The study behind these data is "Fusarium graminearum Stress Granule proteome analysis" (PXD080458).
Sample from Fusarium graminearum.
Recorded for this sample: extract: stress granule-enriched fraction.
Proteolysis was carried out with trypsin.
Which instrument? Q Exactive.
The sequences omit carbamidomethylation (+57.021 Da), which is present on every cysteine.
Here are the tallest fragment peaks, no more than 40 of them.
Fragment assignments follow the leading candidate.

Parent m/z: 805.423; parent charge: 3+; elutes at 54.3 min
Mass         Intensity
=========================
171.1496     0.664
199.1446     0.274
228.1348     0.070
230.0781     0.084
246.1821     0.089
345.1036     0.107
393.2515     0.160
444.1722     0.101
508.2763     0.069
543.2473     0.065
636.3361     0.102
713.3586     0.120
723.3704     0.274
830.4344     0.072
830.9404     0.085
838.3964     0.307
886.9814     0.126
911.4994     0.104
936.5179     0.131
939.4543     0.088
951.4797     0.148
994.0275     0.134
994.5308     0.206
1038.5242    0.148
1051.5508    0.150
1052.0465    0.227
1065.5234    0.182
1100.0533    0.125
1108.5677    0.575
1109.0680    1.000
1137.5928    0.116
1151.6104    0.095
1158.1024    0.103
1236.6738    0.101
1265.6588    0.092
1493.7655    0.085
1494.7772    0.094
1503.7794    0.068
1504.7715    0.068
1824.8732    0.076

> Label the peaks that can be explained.
| m/z | ion |
|---|---|
| 171.1496 | a2 |
| 199.1446 | b2 |
| 228.1348 | internal LN |
| 230.0781 | internal ND |
| 246.1821 | y2 |
| 345.1036 | internal NDD |
| 393.2515 | y3 |
| 444.1722 | internal VNDD |
| 508.2763 | y4 |
| 543.2473 | b5 |
| 636.3361 | y6 |
| 723.3704 | y7 |
| 830.4344 | y15²⁺ |
| 830.9404 | y15²⁺ M+1 |
| 838.3964 | y8 |
| 886.9814 | y16²⁺ |
| 911.4994 | b8 |
| 936.5179 | y17²⁺ |
| 951.4797 | y9 |
| 994.0275 | y18²⁺ |
| 994.5308 | y18²⁺ M+1 |
| 1051.5508 | y19²⁺ |
| 1052.0465 | y19²⁺ M+1 |
| 1065.5234 | y10 |
| 1100.0533 | y20-NH3²⁺ |
| 1108.5677 | y20²⁺ |
| 1109.0680 | y20²⁺ M+1 |
| 1137.5928 | b10 |
| 1158.1024 | y21²⁺ |
| 1236.6738 | b11 |
| 1503.7794 | y14 |
| 1504.7715 | y14 M+1 |

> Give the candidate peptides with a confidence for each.
VVNDDVLRPEVLNLDSGADFVK (prob. 99%)